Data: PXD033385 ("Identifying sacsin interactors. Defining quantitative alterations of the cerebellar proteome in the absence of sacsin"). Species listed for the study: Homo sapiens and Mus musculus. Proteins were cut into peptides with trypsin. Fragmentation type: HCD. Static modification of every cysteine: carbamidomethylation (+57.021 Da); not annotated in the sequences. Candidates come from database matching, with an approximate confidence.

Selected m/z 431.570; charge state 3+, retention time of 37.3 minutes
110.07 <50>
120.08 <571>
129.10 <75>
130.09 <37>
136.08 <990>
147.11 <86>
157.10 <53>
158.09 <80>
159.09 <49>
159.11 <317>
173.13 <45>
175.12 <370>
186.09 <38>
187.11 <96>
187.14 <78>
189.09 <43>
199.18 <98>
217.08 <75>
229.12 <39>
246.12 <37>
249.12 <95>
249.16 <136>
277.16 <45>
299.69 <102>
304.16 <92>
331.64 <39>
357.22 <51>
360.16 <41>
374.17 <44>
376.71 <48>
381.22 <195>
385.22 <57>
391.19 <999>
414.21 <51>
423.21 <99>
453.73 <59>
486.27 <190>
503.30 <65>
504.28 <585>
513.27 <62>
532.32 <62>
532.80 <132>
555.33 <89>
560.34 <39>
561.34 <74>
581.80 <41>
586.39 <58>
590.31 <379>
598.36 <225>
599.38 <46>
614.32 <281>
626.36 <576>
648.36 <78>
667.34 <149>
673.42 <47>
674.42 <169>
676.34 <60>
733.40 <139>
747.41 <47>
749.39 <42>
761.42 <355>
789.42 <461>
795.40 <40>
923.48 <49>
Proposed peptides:
  LDRIGAYLSER, 99%
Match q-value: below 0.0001; Measured neutral mass: 1291.688 Da; Stretches of unproven order: none
Fragment assignments:
110.07 <50> ?
120.08 <571> ?
129.10 <75> ?
130.09 <37> ?
136.08 <990> imm. Y
147.11 <86> ?
157.10 <53> ?
158.09 <80> y_1-NH3
159.09 <49> ?
159.11 <317> ?
173.13 <45> ?
175.12 <370> y_1
186.09 <38> ?
187.11 <96> ?
187.14 <78> ?
189.09 <43> SE-CO internal
199.18 <98> ?
217.08 <75> SE internal
229.12 <39> b_2
246.12 <37> ?
249.12 <95> ?
249.16 <136> YL-CO internal
277.16 <45> YL internal
299.69 <102> ?
304.16 <92> y_2
331.64 <39> ?
357.22 <51> a_3
360.16 <41> ?
374.17 <44> y_3-NH3
376.71 <48> ?
381.22 <195> ?
385.22 <57> b_3
391.19 <999> y_3
414.21 <51> ?
423.21 <99> ?
453.73 <59> ?
486.27 <190> y_4-H2O
503.30 <65> ?
504.28 <585> y_4
513.27 <62> ?
532.32 <62> ?
532.80 <132> y_9²⁺
555.33 <89> b_5
560.34 <39> ?
561.34 <74> ?
581.80 <41> ?
586.39 <58> ?
590.31 <379> y_10²⁺
598.36 <225> a_6
599.38 <46> ?
614.32 <281> ?
626.36 <576> b_6
648.36 <78> ?
667.34 <149> y_5
673.42 <47> ?
674.42 <169> ?
676.34 <60> ?
733.40 <139> ?
747.41 <47> ?
749.39 <42> ?
761.42 <355> ?
789.42 <461> b_7
795.40 <40> y_7
923.48 <49> ?